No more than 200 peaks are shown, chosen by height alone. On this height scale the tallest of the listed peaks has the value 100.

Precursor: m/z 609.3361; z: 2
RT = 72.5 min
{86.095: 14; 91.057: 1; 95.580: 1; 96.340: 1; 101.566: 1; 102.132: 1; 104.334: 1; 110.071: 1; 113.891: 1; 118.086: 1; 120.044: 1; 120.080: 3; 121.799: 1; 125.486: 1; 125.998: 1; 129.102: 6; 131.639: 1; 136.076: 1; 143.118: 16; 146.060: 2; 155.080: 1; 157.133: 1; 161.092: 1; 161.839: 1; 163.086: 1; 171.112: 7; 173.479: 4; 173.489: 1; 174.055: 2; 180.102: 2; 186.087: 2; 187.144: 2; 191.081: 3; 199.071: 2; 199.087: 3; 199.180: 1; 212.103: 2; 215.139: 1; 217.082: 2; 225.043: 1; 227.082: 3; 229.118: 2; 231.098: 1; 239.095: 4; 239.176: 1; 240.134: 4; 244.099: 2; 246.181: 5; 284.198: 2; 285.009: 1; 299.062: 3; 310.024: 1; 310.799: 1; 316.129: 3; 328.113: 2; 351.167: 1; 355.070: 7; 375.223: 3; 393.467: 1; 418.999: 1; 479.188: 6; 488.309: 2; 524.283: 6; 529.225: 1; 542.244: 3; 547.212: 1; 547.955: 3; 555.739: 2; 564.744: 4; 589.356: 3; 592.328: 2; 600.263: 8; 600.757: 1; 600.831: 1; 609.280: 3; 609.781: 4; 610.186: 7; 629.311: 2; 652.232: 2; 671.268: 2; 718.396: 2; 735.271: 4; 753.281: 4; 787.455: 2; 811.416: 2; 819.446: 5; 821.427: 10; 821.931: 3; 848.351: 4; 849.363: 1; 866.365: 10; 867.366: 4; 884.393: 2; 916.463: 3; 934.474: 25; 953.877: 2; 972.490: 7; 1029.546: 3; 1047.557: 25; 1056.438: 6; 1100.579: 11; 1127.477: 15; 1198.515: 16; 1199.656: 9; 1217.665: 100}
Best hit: GILDTETLEKV
Est. probability: 99%
Competing matches: nothing close
PTMs: none
Molecular formula: C53H92N12O20
Precursor error: +2.1 ppm
Share of listed intensity explained: 51%
Backbone bonds with an ion: 9 of 10
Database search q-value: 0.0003
Organism: Homo sapiens
Measured neutral mass: 1216.658 Da
Order not fixed by the main ion series: G1-I2
Peak assignments: 86.095: L/I immonium, 118.086: y1, 143.118: a2, 171.112: b2, 246.181: y2, 284.198: b3, 375.223: y3, 488.309: y4, 524.283: y9^2, 589.356: y5, 629.311: b6, 718.396: y6, 819.446: y7, 916.463: y8-H2O, 934.474: y8, 972.490: b9, 1029.546: y9-H2O, 1047.557: y9, 1100.579: b10, 1217.665: parent

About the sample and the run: Origin (species): Homo sapiens. Experimental condition: run type: fraction series; strain: SK-N-MC expressing HLA-A*02:01; material: cells; health: Ewing sarcoma; treatment: untreated; extract: HLA class I peptides (bb7.2 immunoprecipitation); fraction: 3. Digestion: none; peptides measured without protease treatment. Instrument | Orbitrap Fusion.